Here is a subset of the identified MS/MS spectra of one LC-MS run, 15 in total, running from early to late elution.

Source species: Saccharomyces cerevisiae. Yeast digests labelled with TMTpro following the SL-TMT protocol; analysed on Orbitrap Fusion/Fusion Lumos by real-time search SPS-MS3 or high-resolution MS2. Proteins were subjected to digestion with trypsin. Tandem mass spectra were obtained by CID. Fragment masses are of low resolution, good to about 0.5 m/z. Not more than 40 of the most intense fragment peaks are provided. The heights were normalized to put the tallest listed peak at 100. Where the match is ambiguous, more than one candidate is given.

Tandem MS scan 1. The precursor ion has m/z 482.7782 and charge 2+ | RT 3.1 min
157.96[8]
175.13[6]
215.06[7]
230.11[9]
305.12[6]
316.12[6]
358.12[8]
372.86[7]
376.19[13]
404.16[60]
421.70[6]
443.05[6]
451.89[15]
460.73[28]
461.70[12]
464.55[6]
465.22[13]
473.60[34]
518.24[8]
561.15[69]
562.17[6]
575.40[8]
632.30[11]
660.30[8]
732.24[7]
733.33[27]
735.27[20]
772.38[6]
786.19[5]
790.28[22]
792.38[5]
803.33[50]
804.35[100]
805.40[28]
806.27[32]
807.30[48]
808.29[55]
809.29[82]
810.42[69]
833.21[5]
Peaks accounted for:
  175.13 y1
  561.15 y7
  404.16 b1
  518.24 b3
  575.40 b4
  632.30 b5
  733.33 b6
  790.28 b7
  157.96 y1-NH3
  316.12 y3-NH3
  772.38 b7-H2O
  376.19 a1
  473.60 prec-H2O++
  562.17 y7 isotope
Rank 1: (+304.21)-VGGGGTGR, 99%
Error: +1.5 ppm
Matched intensity: 31%
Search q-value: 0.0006

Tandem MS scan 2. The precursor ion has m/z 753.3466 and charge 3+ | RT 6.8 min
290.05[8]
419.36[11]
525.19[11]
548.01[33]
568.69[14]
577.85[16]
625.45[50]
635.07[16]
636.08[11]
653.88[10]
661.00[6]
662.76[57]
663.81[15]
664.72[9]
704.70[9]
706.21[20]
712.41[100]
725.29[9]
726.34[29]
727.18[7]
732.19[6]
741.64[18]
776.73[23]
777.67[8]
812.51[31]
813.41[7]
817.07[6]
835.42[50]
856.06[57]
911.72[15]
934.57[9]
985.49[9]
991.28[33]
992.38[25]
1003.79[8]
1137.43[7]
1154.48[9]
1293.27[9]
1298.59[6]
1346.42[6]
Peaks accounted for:
  290.05 y2
  548.01 y4
  635.07 y5
  706.21 y6
  835.42 y7
  934.57 y8
  991.28 y9
  1154.48 b9
  577.85 b9++
  662.76 b11++
  712.41 b12++
  776.73 b13++
  812.51 b14++
  856.06 b15++
  817.07 y7-H2O
  568.69 b9-H2O++
  653.88 b11-H2O++
Rank 1: (+304.21)-DSGEDTTGSLGVEASEEDR, 99%
Error: +1.9 ppm
Matched intensity: 63%
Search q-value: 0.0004
Source protein: 20S-pre-rRNA D-site endonuclease NOB1 (NOB1, Q08444)

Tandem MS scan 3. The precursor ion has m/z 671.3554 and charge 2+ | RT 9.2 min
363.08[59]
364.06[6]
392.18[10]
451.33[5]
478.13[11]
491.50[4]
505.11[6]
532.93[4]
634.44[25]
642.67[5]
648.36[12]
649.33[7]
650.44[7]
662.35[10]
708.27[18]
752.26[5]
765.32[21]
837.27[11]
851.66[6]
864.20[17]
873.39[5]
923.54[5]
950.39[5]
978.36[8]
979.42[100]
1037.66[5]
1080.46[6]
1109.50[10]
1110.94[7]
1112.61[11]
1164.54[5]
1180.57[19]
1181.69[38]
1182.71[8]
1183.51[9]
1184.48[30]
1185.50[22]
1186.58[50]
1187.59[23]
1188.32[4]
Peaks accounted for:
  363.08 y3
  478.13 y4
  708.27 y6
  837.27 y7
  950.39 y8
  392.18 b1
  505.11 b2
  634.44 b3
  765.32 b4
  979.42 b6
  1080.46 b7
  662.35 prec-H2O++
  364.06 y3 isotope
Rank 1: (+304.21)-SLEMVDTSR, 99%
Error: +3.7 ppm
Matched intensity: 47%
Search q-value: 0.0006
Source protein: Vacuolar protein sorting-associated protein 5 (VPS5, Q92331)

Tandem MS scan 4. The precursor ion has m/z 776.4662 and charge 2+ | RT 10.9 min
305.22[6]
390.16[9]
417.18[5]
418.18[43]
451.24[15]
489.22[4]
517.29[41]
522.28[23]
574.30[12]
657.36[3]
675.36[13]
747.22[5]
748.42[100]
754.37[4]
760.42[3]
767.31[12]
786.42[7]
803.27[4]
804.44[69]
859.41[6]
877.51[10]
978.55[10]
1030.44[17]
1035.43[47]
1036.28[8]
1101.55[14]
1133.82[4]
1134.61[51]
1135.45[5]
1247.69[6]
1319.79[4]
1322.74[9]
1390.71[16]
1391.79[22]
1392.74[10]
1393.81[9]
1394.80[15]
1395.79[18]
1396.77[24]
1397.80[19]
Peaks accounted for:
  451.24 y1
  522.28 y2
  748.42 y4
  877.51 y5
  978.55 y6
  1035.43 y7
  1134.61 y8
  418.18 b1
  517.29 b2
  574.30 b3
  675.36 b4
  804.44 b5
  1030.44 b7
  1101.55 b8
  859.41 y5-H2O
  657.36 b4-H2O
  786.42 b5-H2O
  390.16 a1
  489.22 a2
  767.31 prec-H2O++
  1036.28 y7 isotope
  1135.45 y8 isotope
Rank 1: (+304.21)-LVGTEPEAK(+304.21), 99%
Error: +3.2 ppm
Matched intensity: 74%
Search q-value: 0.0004
Source protein: C-1-tetrahydrofolate synthase, cytoplasmic (ADE3, P07245)

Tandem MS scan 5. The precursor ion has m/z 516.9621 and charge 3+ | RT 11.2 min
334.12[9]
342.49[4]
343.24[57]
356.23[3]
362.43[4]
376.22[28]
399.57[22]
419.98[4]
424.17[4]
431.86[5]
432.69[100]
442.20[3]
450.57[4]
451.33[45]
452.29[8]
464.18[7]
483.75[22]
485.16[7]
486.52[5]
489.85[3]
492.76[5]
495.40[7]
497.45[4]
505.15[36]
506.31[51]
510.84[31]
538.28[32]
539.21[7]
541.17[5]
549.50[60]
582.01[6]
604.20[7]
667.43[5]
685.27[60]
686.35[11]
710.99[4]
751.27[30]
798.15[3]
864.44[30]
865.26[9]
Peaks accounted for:
  451.33 y1
  538.28 y2
  685.27 y3
  343.24 y3++
  399.57 y4++
  604.20 b3
  751.27 b4
  864.44 b5
  432.69 b5++
  506.31 b6++
  549.50 b7++
  376.22 b1 or b4++
  510.84 prec-H2O+++
  452.29 y1 isotope
  539.21 y2 isotope
  686.35 y3 isotope
  865.26 b5 isotope
Rank 1: (+304.21)-ANNFIM(+15.99)SK(+304.21), 99%
Error: +3.4 ppm
Matched intensity: 79%
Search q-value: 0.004
Source protein: Protein CAJ1 (CAJ1, P39101)

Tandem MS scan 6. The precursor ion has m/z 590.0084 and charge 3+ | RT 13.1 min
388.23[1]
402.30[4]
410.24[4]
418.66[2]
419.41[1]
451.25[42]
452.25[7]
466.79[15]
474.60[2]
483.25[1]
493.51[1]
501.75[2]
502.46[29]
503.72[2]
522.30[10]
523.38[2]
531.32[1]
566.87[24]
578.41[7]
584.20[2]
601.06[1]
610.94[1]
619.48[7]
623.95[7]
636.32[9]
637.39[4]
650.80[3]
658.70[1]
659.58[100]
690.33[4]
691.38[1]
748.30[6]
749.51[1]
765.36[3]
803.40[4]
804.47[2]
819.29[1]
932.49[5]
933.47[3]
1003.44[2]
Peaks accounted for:
  451.25 y1
  522.30 y2
  636.32 y3
  765.36 y4
  690.33 b4
  803.40 b5
  402.30 b5++
  932.49 b6
  466.79 b6++
  1003.44 b7
  502.46 b7++
  566.87 b8++
  623.95 b9++
  659.58 b10++
  748.30 y4-NH3
  452.25 y1 isotope
  523.38 y2 isotope
  637.39 y3 isotope
  691.38 b4 isotope
  804.47 b5 isotope
  933.47 b6 isotope
Rank 1: (+304.21)-NTGLLEAENAK(+304.21), 99%
Error: +2.6 ppm
Matched intensity: 86%
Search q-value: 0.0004
Source protein: Altered inheritance of mitochondria protein 9, mitochondrial (AIM9, P40053)

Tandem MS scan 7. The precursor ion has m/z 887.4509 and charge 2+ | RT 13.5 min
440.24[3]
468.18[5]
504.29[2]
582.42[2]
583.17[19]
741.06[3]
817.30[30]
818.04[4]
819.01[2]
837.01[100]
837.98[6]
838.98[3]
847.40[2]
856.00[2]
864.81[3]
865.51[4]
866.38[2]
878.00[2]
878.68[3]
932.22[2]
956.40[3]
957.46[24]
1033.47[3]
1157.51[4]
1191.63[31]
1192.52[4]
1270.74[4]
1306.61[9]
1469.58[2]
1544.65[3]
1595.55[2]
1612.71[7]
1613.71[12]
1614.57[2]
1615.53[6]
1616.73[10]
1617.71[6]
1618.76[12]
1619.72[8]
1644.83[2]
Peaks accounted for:
  504.29 y5
  817.30 y8
  1033.47 y10
  1191.63 y12
  1306.61 y13
  468.18 b1
  583.17 b2
  957.46 b6
  1157.51 b8
  1270.74 b9
  440.24 a1
  1192.52 y12 isotope
Rank 1: (+304.21)-YDSATDSLLTNGGR, 99%
Error: +1.4 ppm
Matched intensity: 39%
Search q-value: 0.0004
Source protein: Bifunctional purine biosynthetic protein ADE5,7 (ADE57, P07244)

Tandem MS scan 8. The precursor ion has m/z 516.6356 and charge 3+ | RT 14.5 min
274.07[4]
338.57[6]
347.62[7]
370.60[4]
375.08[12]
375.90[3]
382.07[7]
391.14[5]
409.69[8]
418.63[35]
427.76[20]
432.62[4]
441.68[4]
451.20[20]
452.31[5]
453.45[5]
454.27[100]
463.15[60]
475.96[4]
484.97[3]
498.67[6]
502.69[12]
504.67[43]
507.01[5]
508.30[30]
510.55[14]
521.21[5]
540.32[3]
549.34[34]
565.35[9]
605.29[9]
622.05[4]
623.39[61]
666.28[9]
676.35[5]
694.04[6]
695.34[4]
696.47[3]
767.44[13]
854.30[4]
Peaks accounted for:
  451.20 y1
  508.30 y2
  623.39 y3
  347.62 y4++
  391.14 y5++
  441.68 y6++
  565.35 b2
  666.28 b3
  767.44 b4
  427.76 b5++
  463.15 b6++
  605.29 y3-H2O
  375.08 b4-H2O++
  418.63 b5-H2O++
  454.27 b6-H2O++
  510.55 prec-H2O+++
Rank 1: (+304.21)-FITTSADGK(+304.21), 99%
Error: +2.2 ppm
Matched intensity: 68%
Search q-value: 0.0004
Source protein: Vacuolar import and degradation protein 27 (VID27, P40157)

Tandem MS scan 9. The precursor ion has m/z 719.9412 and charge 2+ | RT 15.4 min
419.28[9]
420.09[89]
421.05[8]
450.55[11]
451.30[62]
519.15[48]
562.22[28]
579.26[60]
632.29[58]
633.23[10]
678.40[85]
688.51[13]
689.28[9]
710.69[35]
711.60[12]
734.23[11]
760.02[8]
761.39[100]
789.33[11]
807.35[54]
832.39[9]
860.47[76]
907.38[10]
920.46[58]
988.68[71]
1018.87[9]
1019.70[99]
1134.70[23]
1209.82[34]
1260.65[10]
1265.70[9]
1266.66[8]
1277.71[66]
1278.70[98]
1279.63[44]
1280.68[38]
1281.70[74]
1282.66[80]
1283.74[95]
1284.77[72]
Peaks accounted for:
  451.30 y1
  579.26 y2
  678.40 y3
  807.35 y4
  920.46 y5
  1019.70 y6
  420.09 b1
  519.15 b2
  632.29 b3
  761.39 b4
  860.47 b5
  988.68 b6
  562.22 y2-NH3
  789.33 y4-H2O
  832.39 a5
  710.69 prec-H2O++
  421.05 b1 isotope
  633.23 b3 isotope
Rank 1: (+304.21)-DVLEVQK(+304.21), 99%
Error: +1.8 ppm
Matched intensity: 56%
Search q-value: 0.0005
Source protein: Tyrosine--tRNA ligase, cytoplasmic (TYS1, P36421)

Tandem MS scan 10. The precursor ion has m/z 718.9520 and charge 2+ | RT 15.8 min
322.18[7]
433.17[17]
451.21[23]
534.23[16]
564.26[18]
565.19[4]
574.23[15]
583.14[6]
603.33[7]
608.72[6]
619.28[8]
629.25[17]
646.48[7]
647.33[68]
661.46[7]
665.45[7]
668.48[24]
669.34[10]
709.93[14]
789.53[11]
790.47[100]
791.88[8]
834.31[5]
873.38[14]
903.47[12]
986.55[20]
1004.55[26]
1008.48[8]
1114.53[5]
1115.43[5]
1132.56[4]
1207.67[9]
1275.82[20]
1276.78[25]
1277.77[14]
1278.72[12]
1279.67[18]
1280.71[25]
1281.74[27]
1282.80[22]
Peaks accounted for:
  451.21 y1
  564.26 y2
  790.47 y4
  903.47 y5
  1004.55 y6
  433.17 b1
  534.23 b2
  647.33 b3
  873.38 b5
  629.25 b3-H2O
  619.28 a3
  986.55 b6 or y6-H2O
  709.93 prec-H2O++
  565.19 y2 isotope
Rank 1: (+304.21)-QTLPEIK(+304.21), 95%
Error: +2.4 ppm
Matched intensity: 53%
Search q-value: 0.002
Source protein: Vacuolar protein sorting-associated protein 1 (VPS1, P21576)

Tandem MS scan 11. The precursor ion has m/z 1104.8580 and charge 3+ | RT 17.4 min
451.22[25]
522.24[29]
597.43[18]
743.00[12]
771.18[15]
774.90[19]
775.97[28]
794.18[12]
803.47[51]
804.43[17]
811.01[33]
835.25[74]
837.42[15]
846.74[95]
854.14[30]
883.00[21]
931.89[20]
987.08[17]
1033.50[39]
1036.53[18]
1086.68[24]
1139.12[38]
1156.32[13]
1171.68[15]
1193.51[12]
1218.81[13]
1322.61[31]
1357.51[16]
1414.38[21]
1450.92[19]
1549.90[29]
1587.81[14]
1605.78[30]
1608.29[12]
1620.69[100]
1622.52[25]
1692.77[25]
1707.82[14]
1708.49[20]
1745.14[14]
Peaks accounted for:
  451.22 y1
  522.24 y2
  835.25 y5
  1036.53 y7
  1605.78 y12
  803.47 y12++
  1692.77 y13
  846.74 y13++
  931.89 y15++
  1193.51 b8
  597.43 b8++
  1322.61 b9
  1549.90 b11
  1620.69 b12
  811.01 b12++
  1707.82 b13
  1139.12 b18++
  987.08 y16-H2O++
Rank 1: (+304.21)-MPEDTTDVEQVASPNDNESNPSEAK(+304.21), 90%
Error: -1.2 ppm
Matched intensity: 61%
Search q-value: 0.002
Source protein: Chitin biosynthesis protein CHS5 (CHS5, Q12114)

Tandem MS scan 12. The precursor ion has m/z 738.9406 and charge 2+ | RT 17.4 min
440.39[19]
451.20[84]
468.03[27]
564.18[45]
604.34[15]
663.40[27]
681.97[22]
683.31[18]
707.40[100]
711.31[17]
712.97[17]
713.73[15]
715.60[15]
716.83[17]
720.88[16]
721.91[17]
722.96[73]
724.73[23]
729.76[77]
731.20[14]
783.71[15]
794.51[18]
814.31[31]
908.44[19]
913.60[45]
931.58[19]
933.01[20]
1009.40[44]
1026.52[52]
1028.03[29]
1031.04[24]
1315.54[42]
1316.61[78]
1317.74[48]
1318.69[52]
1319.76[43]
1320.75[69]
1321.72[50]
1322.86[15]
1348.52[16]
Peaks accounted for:
  451.20 y1
  564.18 y2
  663.40 y3
  794.51 y4
  908.44 y5
  1009.40 y6
  468.03 b1
  683.31 b3
  814.31 b4
  913.60 b5
  1026.52 b6
  729.76 prec-H2O++
Rank 1: (+304.21)-YTNMVIK(+304.21), 99%
Error: +2.4 ppm
Matched intensity: 35%
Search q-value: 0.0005
Source protein: C-22 sterol desaturase ERG5 (ERG5, P54781)

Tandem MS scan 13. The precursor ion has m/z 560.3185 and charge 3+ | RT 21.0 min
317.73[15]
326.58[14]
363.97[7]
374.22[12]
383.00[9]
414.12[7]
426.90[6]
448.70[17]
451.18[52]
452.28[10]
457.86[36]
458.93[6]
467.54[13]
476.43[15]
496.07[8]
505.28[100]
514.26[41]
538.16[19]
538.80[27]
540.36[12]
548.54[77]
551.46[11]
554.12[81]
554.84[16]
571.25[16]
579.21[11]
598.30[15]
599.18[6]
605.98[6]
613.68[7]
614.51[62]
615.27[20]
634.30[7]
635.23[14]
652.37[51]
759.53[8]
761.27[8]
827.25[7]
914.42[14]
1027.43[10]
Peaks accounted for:
  451.18 y1
  538.16 y2
  652.37 y3
  326.58 y3++
  426.90 y5++
  614.51 y8++
  827.25 b4
  414.12 b4++
  914.42 b5
  457.86 b5++
  1027.43 b6
  514.26 b6++
  634.30 y3-H2O
  374.22 y4-H2O++
  448.70 b5-H2O++
  505.28 b6-H2O++
  571.25 b7++ or a2
Rank 1: (+304.21)-FFNNSLNSK(+304.21), 99%
Error: +2.2 ppm
Matched intensity: 54%
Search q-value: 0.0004
Source protein: Large ribosomal subunit protein mL44 (MRPL3, P36516)

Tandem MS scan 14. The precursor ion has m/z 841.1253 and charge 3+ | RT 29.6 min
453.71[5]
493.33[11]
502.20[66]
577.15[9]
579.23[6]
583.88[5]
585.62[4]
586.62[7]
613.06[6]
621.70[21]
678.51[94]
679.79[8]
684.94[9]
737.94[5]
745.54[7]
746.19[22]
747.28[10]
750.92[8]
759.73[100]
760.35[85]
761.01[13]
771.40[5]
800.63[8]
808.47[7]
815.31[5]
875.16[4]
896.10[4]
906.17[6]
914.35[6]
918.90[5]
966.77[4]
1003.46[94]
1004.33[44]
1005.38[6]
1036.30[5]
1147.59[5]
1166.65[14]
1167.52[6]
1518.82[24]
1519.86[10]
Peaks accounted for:
  579.23 y2
  453.71 y5++
  1003.46 y6
  502.20 y6++
  1166.65 y7
  583.88 y7++
  493.33 b6++
  621.70 b8++
  678.51 b9++
  1518.82 b10
  759.73 b10++
  808.47 b11++
  1036.30 b15++
  750.92 b10-H2O++
  1004.33 y6 isotope
  1167.52 y7 isotope
  1519.86 b10 isotope
Rank 1: (+304.21)-DIVDHTWALYPPTEQK(+304.21), 99%
Error: +2.6 ppm
Matched intensity: 68%
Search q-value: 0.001
Source protein: Arrestin-related trafficking adapter 3 (ALY2, P47029)

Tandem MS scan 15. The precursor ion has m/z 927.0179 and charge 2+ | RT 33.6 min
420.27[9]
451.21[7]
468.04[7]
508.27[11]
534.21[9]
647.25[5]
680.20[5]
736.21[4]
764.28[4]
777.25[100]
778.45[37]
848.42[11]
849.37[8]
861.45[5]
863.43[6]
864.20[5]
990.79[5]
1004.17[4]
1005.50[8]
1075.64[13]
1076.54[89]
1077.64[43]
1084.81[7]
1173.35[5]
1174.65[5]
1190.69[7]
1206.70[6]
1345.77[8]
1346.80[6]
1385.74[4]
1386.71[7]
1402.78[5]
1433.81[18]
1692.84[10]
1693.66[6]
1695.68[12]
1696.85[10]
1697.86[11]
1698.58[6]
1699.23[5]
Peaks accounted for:
  451.21 y1
  508.27 y2
  736.21 y4
  1075.64 y7
  1206.70 y8
  534.21 b2
  647.25 b3
  1345.77 b9
  1402.78 b10
  1385.74 b10-NH3
  1346.80 b9 isotope
Rank 1: (+304.21)-NDIMPEILDGK(+304.21), 98%
Error: -0.7 ppm
Matched intensity: 15%
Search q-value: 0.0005
Source protein: Nucleolar GTP-binding protein 1 (NOG1, Q02892)